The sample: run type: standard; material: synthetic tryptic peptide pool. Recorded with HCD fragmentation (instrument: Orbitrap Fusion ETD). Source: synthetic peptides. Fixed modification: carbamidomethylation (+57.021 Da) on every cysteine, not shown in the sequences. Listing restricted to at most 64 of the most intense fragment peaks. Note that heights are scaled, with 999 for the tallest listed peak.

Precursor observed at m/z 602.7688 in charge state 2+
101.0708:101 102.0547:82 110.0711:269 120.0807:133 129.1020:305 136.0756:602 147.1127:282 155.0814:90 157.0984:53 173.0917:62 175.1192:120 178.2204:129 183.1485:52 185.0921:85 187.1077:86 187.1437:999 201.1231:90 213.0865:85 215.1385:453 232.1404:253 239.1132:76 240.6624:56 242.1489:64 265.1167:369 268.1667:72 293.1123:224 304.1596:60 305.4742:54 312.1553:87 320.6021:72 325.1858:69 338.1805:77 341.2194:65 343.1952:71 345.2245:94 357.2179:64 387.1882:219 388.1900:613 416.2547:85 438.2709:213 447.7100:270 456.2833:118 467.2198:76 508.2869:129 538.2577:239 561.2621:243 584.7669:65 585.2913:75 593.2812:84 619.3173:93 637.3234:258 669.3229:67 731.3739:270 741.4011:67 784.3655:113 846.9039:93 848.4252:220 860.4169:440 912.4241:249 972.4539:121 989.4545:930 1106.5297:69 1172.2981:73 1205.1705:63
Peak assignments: 175.1192: y1 +R; 232.1404: y2 +G; 345.2245: y3 +L; 508.2869: y4 +Y; 784.3655: y6 +M[+15.9949]E; 912.4241: y7 +Q; 293.1123: b2 +YE; 619.3173: y5-18; 848.4252: y7-64; 447.7100: y7-18(2+); 265.1167: a2; 101.0708: Imm-Q; 102.0547: Imm-E; 136.0756: Imm-Y
Best hit: YEQM[+15.9949]EYLGR, 0.99
Mods: oxidation on M4
Calculated monoisotopic mass: 1203.5230 Da
Error: +0.0 ppm
Intensity explained: 25%
Backbone bonds with an ion: 6 of 8
Neutral mass: 1203.523 Da